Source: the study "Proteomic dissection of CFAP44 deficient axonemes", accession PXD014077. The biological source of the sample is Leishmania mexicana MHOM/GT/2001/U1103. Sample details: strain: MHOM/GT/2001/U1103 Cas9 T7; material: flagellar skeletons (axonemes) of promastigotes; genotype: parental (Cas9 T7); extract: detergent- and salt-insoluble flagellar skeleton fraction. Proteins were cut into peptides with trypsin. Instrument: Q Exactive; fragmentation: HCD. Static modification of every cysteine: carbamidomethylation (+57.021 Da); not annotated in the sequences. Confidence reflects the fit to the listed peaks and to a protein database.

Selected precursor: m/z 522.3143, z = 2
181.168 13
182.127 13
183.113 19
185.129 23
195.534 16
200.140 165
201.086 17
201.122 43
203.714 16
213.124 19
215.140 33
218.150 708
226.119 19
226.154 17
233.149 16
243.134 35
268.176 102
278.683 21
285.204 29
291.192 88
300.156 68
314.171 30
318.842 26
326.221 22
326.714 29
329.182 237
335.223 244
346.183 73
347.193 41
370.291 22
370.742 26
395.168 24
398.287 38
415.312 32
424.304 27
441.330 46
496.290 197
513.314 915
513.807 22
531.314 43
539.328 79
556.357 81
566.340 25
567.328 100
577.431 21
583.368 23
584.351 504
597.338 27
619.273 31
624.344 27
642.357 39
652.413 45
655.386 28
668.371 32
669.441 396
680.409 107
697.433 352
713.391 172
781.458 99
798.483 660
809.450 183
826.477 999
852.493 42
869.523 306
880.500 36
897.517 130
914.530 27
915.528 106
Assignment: RKLDALEAK, 98%
Mods: none; Chemical formula: C45H82N14O14; Error: +0.5 ppm; Intensity explained: 80%; Cleavages seen: 7 of 8; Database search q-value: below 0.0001; Taxon: Leishmania mexicana; Order not shown by the fragments: R1-K2
Peak assignments: 218.150: y2, 347.193: y3, 531.314: y5, 285.204: b2, 398.287: b3, 513.314: b4, 584.351: b5, 697.433: b6, 826.477: b7, 897.517: b8, 200.140: y2-H2O, 201.122: y2-NH3, 329.182: y3-H2O, 268.176: b2-NH3, 496.290: b4-NH3, 566.340: b5-H2O, 567.328: b5-NH3, 680.409: b6-NH3, 809.450: b7-NH3, 370.291: a3, 556.357: a5, 669.441: a6, 798.483: a7, 869.523: a8, 185.129: internal AL, 201.086: internal EA, 215.140: internal LE-CO, 243.134: internal LE, 300.156: internal LDA, 314.171: internal ALE